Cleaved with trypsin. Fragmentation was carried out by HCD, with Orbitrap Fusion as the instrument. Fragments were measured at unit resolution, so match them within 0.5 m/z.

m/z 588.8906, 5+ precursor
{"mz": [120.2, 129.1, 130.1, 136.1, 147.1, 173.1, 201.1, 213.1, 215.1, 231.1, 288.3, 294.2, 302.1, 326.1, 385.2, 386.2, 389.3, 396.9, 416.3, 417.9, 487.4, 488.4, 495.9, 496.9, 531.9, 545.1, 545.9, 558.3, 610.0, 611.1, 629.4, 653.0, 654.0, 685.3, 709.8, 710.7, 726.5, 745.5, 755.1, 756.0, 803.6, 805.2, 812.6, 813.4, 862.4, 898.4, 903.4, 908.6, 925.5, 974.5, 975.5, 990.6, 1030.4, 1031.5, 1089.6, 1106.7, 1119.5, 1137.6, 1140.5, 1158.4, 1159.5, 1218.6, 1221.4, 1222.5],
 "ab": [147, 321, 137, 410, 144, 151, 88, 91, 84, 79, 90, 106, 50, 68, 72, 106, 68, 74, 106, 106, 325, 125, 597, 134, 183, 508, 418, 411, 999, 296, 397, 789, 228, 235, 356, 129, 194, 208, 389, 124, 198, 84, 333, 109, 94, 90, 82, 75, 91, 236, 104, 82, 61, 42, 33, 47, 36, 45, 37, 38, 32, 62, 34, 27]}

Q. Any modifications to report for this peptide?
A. None to report.

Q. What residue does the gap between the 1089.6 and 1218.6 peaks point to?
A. The gap is 129.0, which matches glutamate (E), residue mass 129.0.

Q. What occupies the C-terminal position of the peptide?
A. The residue is lysine (K).

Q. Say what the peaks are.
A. b11++ 610.0, y10++ 653.0, b9++ 495.9, b10++ or y8++ 545.1, y12++ 755.1, y13++ 812.6, a2 or y1-H2O 129.1, b18-H2O++ 974.5, b14++ 745.5, y13-H2O++ 803.6, y11++ 726.5, imm(F) 120.2, y1 147.1, y3-NH3 386.2, b3 294.2, b9 990.6, y3-H2O 385.2, b11 1218.6, b10 1089.6

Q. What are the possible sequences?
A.
- VGHSIRQPDVEVDGFSELRWDDQQK (0.99)